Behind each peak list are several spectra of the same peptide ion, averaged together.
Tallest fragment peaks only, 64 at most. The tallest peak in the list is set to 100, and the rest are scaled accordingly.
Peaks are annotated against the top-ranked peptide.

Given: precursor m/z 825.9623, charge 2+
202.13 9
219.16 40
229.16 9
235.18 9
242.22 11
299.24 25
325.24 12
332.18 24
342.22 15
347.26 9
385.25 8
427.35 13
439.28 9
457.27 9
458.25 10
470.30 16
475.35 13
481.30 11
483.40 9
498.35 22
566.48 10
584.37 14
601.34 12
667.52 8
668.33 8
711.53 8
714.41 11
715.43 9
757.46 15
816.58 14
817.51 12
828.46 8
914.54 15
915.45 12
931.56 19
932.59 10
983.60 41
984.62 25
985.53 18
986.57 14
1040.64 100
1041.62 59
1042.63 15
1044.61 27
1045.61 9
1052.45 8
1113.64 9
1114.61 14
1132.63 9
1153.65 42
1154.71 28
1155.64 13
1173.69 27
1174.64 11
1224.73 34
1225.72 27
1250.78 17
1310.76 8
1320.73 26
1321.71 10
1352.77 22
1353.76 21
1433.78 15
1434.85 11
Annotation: 299.24 (b3) | 427.35 (b4) | 470.30 (a5) | 481.30 (b5-NH3) | 498.35 (b5) | 668.33 (b7) | 757.46 (y7) | 983.60 (y9) | 984.62 (y9 iso1) | 1040.64 (y10) | 1041.62 (y10 iso1) | 1153.65 (y11) | 1154.71 (y11 iso1) | 1224.73 (y12) | 1225.72 (y12 iso1) | 1250.78 (b13) | 1352.77 (y13) | 1353.76 (y13 iso1)
ID: NALQALGPEGGEIILR (confidence 0.90)
Modifications: none
Formula: C72H123N21O23
Monoisotopic mass: 1649.9101 Da
Matched intensity: 47%
Protein match: Sensory histidine kinase/phosphatase NtrB (glnL, P0AFB5)
Position in protein: 248-263
Taxon: Escherichia coli
Order taken from the database: N1-L3, P8-E9, G10-I13, I14-R16

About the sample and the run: Origin (species): Escherichia coli. Ions fragmented via HCD. The fragment scans are low resolution (about ±0.5 m/z).